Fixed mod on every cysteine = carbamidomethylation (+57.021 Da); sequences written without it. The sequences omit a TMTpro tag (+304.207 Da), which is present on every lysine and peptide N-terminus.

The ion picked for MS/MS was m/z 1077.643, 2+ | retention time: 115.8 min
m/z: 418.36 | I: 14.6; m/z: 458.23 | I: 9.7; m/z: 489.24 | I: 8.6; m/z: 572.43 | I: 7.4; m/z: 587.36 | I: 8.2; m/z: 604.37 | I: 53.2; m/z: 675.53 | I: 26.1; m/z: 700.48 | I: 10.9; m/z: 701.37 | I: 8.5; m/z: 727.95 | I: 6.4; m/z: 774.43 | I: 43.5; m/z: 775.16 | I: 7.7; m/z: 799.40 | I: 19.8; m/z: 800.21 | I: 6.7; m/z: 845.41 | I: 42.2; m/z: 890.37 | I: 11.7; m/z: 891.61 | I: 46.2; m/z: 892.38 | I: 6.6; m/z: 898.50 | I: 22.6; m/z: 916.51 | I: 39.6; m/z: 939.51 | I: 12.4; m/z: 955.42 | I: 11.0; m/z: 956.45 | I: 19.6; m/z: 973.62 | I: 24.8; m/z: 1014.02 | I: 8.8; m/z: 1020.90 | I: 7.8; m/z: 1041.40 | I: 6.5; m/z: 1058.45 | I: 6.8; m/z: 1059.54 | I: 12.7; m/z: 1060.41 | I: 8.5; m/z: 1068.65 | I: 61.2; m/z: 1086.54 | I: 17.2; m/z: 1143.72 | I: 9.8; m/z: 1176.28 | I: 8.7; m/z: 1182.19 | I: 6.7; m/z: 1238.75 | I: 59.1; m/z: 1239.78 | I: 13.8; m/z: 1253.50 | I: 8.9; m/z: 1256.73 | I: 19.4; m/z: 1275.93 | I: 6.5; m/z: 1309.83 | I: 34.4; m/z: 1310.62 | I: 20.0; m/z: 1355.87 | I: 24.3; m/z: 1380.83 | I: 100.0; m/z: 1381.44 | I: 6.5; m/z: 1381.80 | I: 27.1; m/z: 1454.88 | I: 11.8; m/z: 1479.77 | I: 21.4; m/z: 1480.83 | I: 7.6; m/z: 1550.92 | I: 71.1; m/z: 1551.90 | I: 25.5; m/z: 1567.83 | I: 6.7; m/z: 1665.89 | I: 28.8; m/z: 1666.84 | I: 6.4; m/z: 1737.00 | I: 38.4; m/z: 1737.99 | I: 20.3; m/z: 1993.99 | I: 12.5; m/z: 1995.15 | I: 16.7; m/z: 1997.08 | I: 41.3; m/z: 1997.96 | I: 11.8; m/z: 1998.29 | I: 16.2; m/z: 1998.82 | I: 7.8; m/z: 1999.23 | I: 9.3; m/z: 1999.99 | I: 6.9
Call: LADAVAAGLGLVVLEVSPR
Est. probability: 99%
Alternatives: none in contention
Modifications: only the fixed ones; Intensity explained: 66%; Residues whose order the peaks leave open: V16-R19
What each peak is:
418.36	b1
458.23	y4
489.24	b2
587.36	y5
604.37	b3
675.53	b4
700.48	y6
774.43	b5
799.40	y7
800.21	y7 M+1
845.41	b6
898.50	y8 or b7-18
916.51	b7
955.42	b8-18
973.62	b8
1086.54	b9
1143.72	b10
1238.75	y12
1239.78	y12 M+1
1256.73	b11
1309.83	y13
1355.87	b12
1380.83	y14
1454.88	b13
1479.77	y15
1480.83	y15 M+1
1550.92	y16
1551.90	y16 M+1
1567.83	b14
1665.89	y17
1666.84	y17 M+1
1737.00	y18
1737.99	y18 M+1

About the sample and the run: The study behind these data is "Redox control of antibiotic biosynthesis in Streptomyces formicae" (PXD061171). The sample is from Streptomyces formicae. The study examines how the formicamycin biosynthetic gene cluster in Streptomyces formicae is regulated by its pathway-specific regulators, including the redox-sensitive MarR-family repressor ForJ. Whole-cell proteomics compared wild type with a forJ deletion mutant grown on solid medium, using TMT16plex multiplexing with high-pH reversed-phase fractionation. Sample conditions: material: whole-cell biomass; medium: SFM agar; time: 5 days growth. Cleaved with trypsin. Measured on Orbitrap Eclipse (CID). Expect fragment mass errors of up to 0.5 m/z.